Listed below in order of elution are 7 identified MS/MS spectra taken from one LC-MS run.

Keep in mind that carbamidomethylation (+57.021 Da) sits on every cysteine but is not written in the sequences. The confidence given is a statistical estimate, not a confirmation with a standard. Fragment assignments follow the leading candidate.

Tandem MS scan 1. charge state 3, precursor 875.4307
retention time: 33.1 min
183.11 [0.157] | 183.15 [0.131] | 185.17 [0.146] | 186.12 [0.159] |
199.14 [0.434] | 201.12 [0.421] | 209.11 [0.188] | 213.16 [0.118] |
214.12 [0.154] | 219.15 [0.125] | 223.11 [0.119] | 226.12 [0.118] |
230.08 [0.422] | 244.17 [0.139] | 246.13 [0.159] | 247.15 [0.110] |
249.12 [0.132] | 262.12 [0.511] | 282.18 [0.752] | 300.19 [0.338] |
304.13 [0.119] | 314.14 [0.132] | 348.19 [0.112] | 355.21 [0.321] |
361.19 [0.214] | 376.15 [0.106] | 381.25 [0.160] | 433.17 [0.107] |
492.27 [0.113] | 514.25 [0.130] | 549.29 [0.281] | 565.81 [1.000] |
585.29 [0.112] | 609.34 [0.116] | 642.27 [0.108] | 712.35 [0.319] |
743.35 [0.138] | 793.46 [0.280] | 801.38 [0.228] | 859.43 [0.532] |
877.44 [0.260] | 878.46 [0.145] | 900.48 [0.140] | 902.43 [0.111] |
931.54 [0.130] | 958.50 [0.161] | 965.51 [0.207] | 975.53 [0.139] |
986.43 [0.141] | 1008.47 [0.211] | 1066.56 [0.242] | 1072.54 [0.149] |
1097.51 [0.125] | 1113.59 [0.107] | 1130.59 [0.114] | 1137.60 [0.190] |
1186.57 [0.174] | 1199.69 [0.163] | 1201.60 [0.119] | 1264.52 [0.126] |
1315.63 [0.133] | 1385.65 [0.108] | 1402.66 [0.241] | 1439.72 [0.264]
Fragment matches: y3 +HAK (355.21); y4 +H (492.27); y5 +G (549.29); y6 +Y (712.35); y7 +F (859.43); y8 +V (958.50); y9 +N (1072.54); y10 +N (1186.57); y11 +E (1315.63); y12 +S (1402.66); b2 +VV (199.14); b3 +T (300.19); y2-NH3 (201.12); y10-NH3^2 (585.29); y12-NH3 (1385.65); b3-H2O (282.18); b4-H2O (381.25); internal-TVF (348.19); internal-VFN (361.19)
Potential peptides:
  VVTVFNVADNYSENNVFYGHHAK (confident, 99%)
Elemental formula: C119H170N32O36 | Error: +9.4 ppm | Cleavages seen: 12 of 22 | Residues whose order the peaks leave open: V4-Y11, H21-K23

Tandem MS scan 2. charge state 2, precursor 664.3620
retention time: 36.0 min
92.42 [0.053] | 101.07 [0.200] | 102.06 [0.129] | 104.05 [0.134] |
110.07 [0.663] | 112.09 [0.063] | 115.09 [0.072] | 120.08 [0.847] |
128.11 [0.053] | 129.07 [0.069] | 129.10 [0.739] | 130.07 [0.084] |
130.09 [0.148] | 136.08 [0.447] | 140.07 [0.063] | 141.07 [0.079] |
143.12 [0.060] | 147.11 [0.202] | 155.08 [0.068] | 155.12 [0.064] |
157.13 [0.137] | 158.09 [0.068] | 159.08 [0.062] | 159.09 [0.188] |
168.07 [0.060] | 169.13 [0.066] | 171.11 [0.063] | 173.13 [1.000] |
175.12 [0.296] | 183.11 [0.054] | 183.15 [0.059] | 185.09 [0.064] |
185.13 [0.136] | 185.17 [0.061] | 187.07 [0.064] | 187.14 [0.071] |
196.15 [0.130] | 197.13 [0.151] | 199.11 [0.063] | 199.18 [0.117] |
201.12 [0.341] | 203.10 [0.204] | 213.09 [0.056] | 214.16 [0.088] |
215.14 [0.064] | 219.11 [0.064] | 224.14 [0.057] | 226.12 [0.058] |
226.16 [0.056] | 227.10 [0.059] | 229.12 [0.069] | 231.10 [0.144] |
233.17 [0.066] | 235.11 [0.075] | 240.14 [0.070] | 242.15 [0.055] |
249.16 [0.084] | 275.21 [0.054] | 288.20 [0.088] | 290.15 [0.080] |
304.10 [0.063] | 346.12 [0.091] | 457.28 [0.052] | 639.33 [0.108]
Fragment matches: y1 +K (147.11); y2 +K (275.21); b2 +TV (201.12); y1-H2O (129.10); y1-NH3 (130.09); b2-H2O (183.11); a2 (173.13); internal-FAA (290.15); internal-MGD (304.10); M immonium (104.05); F immonium (120.08)
Potential peptides:
  TVMGDFAAFLKK (fairly confident, 90%)
Elemental formula: C62H98N14O16S | Error: +6.7 ppm | Cleavages seen: 3 of 11 | Protein match: Albumin (ALB, Q6WDN9) | Location: 570-581 | Residues whose order the peaks leave open: T1-V2, M3-L10

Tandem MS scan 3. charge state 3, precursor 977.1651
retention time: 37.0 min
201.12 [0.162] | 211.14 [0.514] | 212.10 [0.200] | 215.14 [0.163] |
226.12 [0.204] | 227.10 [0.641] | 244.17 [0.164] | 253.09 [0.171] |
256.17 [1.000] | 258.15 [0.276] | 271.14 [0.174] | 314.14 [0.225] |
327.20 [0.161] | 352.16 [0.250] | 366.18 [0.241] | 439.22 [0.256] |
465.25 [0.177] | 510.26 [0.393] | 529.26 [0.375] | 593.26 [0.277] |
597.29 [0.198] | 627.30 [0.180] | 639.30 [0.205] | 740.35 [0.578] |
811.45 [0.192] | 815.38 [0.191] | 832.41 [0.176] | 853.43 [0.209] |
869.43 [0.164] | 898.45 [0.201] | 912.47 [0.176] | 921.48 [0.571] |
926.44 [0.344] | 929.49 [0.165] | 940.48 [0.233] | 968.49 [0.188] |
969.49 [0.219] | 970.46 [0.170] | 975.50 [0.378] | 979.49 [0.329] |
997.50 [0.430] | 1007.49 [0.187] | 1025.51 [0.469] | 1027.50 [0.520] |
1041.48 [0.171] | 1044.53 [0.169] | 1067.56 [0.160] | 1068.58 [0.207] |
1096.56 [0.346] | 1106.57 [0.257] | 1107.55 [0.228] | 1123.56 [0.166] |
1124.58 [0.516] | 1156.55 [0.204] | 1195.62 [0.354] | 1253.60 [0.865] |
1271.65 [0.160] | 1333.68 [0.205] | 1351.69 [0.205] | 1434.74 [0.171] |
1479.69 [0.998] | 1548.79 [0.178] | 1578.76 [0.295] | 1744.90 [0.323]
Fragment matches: y3 +YEK (439.22); y4 +A (510.26); y5 +E (639.30); y6 +T (740.35); y7 +L (853.43); y8 +S (940.48); y9 +S (1027.50); y10 +E (1156.55); y11 +P (1253.60); y11^2 (627.30); y13 +PE (1479.69); y14 +V (1578.76); b3 +AAL (256.17); b4 +A (327.20); b14 (1351.69); y2-H2O (258.15); b14-H2O (1333.68); internal-PES (314.14); internal-DHV (352.16); internal-IDH (366.18)
Potential peptides:
  AALAGGTTMIIDHVVPEPESSLTEAYEK (fairly confident, 90%)
Elemental formula: C128H205N31O45S | Error: +10.5 ppm | Cleavages seen: 13 of 27 | Protein match: Dihydropyrimidinase-related protein 3 (Dpysl3, Q62952) | Location: 95-122 | Residues whose order the peaks leave open: A1-L3, G5-V14, P16-E17, Y26-K28

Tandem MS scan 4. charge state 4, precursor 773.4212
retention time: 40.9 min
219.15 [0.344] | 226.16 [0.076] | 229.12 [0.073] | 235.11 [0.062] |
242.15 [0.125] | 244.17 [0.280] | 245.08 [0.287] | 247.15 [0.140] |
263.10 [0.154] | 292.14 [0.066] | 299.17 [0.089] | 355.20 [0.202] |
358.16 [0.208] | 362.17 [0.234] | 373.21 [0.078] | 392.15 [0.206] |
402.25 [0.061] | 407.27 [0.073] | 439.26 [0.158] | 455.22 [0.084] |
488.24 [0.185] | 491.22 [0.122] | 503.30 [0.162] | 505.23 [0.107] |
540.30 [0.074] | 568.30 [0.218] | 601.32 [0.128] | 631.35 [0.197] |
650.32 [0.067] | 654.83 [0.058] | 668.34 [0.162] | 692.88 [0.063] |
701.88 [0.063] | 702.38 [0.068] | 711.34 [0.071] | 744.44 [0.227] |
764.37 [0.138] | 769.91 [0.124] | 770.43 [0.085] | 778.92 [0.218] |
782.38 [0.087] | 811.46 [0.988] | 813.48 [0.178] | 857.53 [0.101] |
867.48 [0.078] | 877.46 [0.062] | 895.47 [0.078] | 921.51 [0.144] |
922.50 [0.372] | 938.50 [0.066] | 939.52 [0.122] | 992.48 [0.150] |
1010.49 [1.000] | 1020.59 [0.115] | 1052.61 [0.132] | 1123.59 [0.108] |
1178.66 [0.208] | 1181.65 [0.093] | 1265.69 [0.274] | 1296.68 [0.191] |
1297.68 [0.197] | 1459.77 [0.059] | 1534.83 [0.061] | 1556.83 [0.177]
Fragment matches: y3 +LNR (402.25); y4 +T (503.30); y5 +Q (631.35); y6 +L (744.44); y7 +I (857.53); y8 +Y (1020.59); y10 +GT (1178.66); y11 +S (1265.69); y12^2 +H (701.88); y13 +G (1459.77); y14 +P (1556.83); y14^2 (778.92); y21^3 (770.43); b6 (668.34); b8 +GG (782.38); b9 +L (895.47); b10 +D (1010.49); b11 +I (1123.59); b13^2 +QG (654.83); b15 +LL (1534.83); y12-H2O^2 (692.88); y14-H2O^2 (769.91); b6-H2O (650.32); b8-H2O (764.37); b9-H2O (877.46); b10-H2O (992.48); a9 (867.48); internal-PGH (292.14); internal-IQG (299.17); y12^2+i (702.38)
Potential peptides:
  EAVRPDGGLDIQGLLPGHSGTYILQTLNR (confident, 99%)
Elemental formula: C135H220N40O43 | Error: +9.7 ppm | Cleavages seen: 17 of 28 | Protein match: CEA cell adhesion molecule 16, tectorial membrane component (CEACAM16, H0W5K3) | Location: 86-114 | Residues whose order the peaks leave open: E1-D6, Q12-G13, G20-T21, L27-R29
Apparently also in the isolation window: VFDELQPLIDEPK/2 at m/z 771.91, with y2 (244.17); b2 (247.15); b3 (362.17); y3 (373.21); y4 (488.24); b4 (491.22); y5 (601.32); y7 (811.46); y8 (939.52); y9 (1052.61); y10 (1181.65); y11 (1296.68)

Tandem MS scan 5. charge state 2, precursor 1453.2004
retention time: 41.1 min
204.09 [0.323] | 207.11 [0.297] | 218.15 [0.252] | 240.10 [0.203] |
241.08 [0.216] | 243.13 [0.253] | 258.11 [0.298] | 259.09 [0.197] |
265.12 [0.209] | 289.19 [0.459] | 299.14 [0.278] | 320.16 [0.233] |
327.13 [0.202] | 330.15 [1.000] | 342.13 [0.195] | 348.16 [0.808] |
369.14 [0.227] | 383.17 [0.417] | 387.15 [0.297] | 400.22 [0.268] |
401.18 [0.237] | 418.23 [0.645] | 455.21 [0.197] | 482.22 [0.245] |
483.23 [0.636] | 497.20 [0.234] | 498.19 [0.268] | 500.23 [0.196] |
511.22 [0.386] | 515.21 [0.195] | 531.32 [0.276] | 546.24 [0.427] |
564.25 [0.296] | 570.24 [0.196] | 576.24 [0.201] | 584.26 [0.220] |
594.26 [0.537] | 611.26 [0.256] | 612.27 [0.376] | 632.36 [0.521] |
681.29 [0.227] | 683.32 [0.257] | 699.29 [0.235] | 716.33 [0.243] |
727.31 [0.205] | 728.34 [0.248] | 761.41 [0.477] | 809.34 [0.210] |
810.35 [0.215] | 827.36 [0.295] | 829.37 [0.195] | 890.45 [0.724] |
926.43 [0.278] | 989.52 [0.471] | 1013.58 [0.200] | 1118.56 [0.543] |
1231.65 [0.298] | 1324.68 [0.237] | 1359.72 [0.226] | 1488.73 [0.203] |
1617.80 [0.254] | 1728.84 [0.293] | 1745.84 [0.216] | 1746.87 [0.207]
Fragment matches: y2 +AK (218.15); y3 +A (289.19); y4 +E (418.23); y5 +I (531.32); y6 +T (632.36); y7 +E (761.41); y8 +E (890.45); y9 +V (989.52); y10 +E (1118.56); y11 +I (1231.65); y12 +Q (1359.72); y14 +EE (1617.80); y15 +Q (1745.84); y4-H2O (400.22); y15-NH3 (1728.84); b4-H2O (401.18); b5-H2O (564.25); b6-H2O (727.31); a2 (207.11); internal-PSY-H2O (330.15); internal-PSY (348.16); internal-QEE-H2O (369.14); internal-QEE (387.15); internal-EEQI (500.23); internal-PSYY (511.22); internal-SYYT (515.21); internal-PSYYT (612.27)
Potential peptides:
  SFPSYYTSQVQEEQIEVEETIEAAK (confident, 99%)
Elemental formula: C128H193N29O48 | Error: +10.7 ppm | Cleavages seen: 13 of 24 | Protein match: Neurofilament light polypeptide (NEFL, H0W9M5) | Location: 439-463 | Residues whose order the peaks leave open: S1-V10, A24-K25

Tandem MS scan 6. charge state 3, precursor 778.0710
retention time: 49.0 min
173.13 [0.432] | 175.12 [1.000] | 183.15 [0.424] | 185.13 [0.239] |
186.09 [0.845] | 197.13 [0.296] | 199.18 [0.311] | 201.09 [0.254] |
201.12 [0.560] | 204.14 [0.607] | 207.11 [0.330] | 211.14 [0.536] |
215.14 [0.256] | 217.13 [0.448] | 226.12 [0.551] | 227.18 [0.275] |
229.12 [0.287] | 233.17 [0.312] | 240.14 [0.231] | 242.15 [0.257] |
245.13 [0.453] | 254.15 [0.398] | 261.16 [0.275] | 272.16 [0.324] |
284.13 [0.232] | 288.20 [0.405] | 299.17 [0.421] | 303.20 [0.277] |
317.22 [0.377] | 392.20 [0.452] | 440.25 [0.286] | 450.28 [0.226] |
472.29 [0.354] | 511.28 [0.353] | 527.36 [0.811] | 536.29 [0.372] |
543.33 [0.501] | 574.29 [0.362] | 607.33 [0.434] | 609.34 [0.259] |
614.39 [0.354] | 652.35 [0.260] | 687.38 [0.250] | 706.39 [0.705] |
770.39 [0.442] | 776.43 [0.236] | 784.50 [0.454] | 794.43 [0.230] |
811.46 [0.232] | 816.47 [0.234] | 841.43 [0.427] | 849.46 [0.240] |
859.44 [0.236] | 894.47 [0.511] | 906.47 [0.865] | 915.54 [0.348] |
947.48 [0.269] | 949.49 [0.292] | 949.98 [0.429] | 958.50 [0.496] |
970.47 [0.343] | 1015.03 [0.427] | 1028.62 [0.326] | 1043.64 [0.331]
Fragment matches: y1 +R (175.12); y2 +L (288.20); y4 +TM[Oxidation] (536.29); y5 +A (607.33); y6 +Y (770.39); y7 +A (841.43); y8 +E (970.47); b7 (849.46); b17^2 (949.49); y4-CH4SO (472.29); y5-CH4SO (543.33); y6-CH4SO (706.39); y8-CH4SO (906.47)
Potential peptides:
  FKPFTVEIVDSVEAYATM[Oxidation]LR (fairly confident, 90%)
Elemental formula: C107H166N24O32S | Error: +3.9 ppm | Cleavages seen: 9 of 19 | Residues whose order the peaks leave open: F1-E7, I8-V12
Apparently also in the isolation window: SALASVIMGLSPILGK/2 at m/z 778.96, with y2 (204.14); b3 (272.16); y3 (317.22); y5 (527.36); y6 (614.39); y8 (784.50); y9 (915.54); y10 (1028.62)

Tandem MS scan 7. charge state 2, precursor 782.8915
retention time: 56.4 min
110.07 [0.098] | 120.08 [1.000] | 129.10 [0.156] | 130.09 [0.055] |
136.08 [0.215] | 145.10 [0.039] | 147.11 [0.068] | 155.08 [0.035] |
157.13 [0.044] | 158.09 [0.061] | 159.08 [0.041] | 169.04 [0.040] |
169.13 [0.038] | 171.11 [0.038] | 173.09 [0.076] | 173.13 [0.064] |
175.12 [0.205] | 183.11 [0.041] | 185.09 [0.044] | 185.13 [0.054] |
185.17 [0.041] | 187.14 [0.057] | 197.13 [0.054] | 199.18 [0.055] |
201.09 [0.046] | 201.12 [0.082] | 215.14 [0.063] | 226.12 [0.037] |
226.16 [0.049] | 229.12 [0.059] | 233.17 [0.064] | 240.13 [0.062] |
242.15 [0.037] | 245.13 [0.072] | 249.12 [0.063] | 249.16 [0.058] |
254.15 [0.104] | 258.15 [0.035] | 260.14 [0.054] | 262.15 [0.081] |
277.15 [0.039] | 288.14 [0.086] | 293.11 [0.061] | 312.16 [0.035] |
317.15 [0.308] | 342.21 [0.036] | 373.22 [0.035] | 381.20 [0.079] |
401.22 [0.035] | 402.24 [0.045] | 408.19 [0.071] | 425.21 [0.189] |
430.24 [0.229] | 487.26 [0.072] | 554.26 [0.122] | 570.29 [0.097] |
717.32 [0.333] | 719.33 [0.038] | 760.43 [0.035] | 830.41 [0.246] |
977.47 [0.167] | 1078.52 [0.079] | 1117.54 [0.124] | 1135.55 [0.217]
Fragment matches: y1 +K (147.11); y10 (1078.52); y11 +G (1135.55); b4 (317.15); b5 +L (430.24); b6 +G (487.26); y1-H2O (129.10); y1-NH3 (130.09); y11-H2O (1117.54)
Potential peptides:
  GGTTLGPGASKTCETK (fairly confident, 90%)
Elemental formula: C63H109N19O25S | Error: +7.8 ppm | Cleavages seen: 4 of 15 | Residues whose order the peaks leave open: G1-T4, P7-T15

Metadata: Species in the dataset: Rattus norvegicus and Cavia porcellus. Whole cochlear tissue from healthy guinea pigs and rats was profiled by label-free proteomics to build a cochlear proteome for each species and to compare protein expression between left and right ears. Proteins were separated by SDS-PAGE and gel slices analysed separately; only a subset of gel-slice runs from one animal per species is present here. Sample conditions: run type: fraction series; material: cochlea (whole tissue); health: healthy; extract: SDS-PAGE in-gel trypsin digest; fraction: gel slice 4. enzyme=trypsin. For these measurements the instrument was Q Exactive and fragmentation was done by HCD.